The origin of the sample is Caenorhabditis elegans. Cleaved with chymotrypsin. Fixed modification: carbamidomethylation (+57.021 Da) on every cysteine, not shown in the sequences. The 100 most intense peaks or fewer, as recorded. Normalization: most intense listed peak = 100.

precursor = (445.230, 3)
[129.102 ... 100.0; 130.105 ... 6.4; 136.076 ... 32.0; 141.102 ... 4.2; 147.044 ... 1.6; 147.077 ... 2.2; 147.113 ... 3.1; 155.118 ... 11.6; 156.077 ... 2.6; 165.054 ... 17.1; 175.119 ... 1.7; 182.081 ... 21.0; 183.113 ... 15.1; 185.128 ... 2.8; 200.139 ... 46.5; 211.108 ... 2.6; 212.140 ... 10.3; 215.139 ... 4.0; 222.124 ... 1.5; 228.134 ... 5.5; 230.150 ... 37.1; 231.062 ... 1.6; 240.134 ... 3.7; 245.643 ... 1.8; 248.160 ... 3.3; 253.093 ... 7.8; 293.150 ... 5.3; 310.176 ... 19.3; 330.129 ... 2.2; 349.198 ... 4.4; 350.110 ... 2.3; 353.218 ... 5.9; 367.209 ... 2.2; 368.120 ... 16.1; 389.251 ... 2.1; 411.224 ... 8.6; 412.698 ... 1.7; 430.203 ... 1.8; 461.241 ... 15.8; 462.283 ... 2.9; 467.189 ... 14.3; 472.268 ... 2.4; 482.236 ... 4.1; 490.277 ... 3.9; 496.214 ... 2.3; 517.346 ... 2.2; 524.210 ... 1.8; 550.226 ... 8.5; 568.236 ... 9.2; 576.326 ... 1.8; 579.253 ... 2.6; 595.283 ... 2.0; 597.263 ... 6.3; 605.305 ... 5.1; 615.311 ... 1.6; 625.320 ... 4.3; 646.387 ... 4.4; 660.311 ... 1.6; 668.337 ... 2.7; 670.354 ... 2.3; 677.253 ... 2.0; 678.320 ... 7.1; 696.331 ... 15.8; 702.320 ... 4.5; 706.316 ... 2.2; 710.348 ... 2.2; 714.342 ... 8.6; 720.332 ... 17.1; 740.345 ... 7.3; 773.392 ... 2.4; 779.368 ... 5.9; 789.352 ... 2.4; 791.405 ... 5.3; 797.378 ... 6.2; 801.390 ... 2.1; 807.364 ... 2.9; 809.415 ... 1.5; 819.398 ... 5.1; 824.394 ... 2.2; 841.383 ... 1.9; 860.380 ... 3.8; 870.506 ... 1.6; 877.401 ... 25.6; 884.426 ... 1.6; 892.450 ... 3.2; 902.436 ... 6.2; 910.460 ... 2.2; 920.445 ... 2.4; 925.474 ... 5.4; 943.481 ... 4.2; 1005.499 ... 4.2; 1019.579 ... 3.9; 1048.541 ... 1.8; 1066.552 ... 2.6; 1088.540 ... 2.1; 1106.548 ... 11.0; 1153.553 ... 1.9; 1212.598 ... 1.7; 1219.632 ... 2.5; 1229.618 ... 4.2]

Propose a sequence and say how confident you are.
NLTKHDDVTKY (confident, 99%)

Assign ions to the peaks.
136.08 -> imm. Y | 147.08 -> y2-NH3 2+ | 182.08 -> y1 | 200.14 -> a2 | 211.11 -> b2-NH3 | 228.13 -> b2 | 293.15 -> y2-NH3 | 310.18 -> y2 | 330.13 -> DDV internal | 349.20 -> TKH-H2O internal | 367.21 -> TKH internal | 368.12 -> HDD internal | 411.22 -> y3 | 412.70 -> b7 2+ | 430.20 -> y7-H2O 2+ | 467.19 -> HDDV internal | 482.24 -> TKHD internal | 496.21 -> KHDD internal | 576.33 -> b5-H2O | 625.32 -> y5 | 740.35 -> y6 | 807.36 -> b7-NH3 | 824.39 -> b7 | 860.38 -> y7-NH3 | 877.40 -> y7 | 1005.50 -> y8 | 1088.54 -> y9-H2O | 1106.55 -> y9 | 1219.63 -> y10

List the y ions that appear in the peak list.
y1, y2, y3, y5, y6, y7, y8, y9 and y10.

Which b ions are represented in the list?
b2 and b7.